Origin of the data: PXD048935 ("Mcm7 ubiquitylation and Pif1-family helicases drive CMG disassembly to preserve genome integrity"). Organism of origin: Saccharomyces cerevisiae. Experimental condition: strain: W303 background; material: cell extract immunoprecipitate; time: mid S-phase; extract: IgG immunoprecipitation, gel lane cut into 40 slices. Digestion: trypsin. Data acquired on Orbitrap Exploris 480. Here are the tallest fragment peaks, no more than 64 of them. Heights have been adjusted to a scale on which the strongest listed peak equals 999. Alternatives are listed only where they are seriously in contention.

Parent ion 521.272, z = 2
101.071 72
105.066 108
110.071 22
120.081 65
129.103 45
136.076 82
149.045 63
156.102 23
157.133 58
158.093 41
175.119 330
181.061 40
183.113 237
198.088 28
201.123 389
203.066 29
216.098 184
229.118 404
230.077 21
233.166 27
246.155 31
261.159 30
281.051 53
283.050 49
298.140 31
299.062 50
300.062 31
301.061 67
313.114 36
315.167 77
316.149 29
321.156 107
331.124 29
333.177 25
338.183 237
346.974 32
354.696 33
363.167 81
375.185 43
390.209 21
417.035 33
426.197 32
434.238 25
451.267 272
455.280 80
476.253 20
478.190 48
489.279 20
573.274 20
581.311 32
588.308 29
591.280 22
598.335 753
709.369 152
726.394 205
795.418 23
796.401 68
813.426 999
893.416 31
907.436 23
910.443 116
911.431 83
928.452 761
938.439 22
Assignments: y1 +R at 175.119, y2 +Y at 338.183, y3 +I at 451.267, y4 +F at 598.335, y5 +Q at 726.394, y6 +S at 813.426, y7 +D at 928.452, b2 +LD at 229.118, b3 +S at 316.149, b5 +QF at 591.280, y1-NH3 at 158.093, y2-NH3 at 321.156, y3-NH3 at 434.238, y4-NH3 at 581.311, y5-NH3 at 709.369, y6-H2O at 795.418, y6-NH3 at 796.401, y7-H2O at 910.443, y7-NH3 at 911.431, b3-H2O at 298.140, b4-H2O at 426.197, a2 at 201.123, int SQ-H2O at 198.088, int DS at 203.066, int SQ at 216.098, int FI-CO at 233.166, int FI at 261.159, int DSQ-H2O at 313.114, int DSQ at 331.124, int SQF at 363.167, int SQFI at 476.253, int DSQF at 478.190, Imm-Q at 101.071, Imm-F at 120.081, Imm-Y at 136.076
Interpretation: LDSQFIYR (secure)
Modified residues: none | Chemical formula: C48H72N12O14 | Bonds covered: 7 of 7 | From protein: Minichromosome maintenance protein 5 (MCM5, P29496) | Position in protein: 40-47 | Species: Saccharomyces cerevisiae